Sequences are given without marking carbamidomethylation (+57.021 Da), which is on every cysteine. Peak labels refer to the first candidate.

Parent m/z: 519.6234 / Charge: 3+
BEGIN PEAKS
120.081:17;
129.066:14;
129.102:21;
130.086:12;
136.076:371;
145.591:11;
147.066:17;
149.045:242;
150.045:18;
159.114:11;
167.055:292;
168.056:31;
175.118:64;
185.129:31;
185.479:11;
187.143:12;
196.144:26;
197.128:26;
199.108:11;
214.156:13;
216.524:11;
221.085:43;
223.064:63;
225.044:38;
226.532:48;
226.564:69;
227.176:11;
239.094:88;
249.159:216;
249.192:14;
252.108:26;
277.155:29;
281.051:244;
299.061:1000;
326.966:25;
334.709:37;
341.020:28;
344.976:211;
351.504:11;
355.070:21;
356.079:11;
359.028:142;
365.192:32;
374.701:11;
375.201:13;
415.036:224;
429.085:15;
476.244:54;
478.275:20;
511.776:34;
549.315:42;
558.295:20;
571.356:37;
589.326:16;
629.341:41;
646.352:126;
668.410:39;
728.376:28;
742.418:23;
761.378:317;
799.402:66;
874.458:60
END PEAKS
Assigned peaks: {"175.12": "y1 +R", "571.36": "y5", "668.41": "y6 +P", "334.71": "y6++", "252.11": "b2 +NH", "365.19": "b3 +L", "478.28": "b4 +L", "549.32": "b5 +A", "629.34": "b6-NH3"}
Candidate: NHLLAPENPPSVIR
Probability correct: 0.90
Chemical formula: C69H113N21O20 | Backbone bonds with an ion: 7 of 13 | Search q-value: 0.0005 | Protein: DUF2433 domain-containing protein (FOMPIDRAFT_1131613, S8F289) | Precursor neutral mass: 1555.848 Da
Probable second peptide in the scan: YLDGLTAER [z=2] - b2 277.16, y3 375.20, y4 476.24, y5 589.33, y6 646.35, y7 761.38, y8 874.46

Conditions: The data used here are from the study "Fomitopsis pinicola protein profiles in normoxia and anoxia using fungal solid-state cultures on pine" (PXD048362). The sample is from Fomitopsis pinicola. For digestion, trypsin was used. Analysis was carried out on Orbitrap Exploris 480.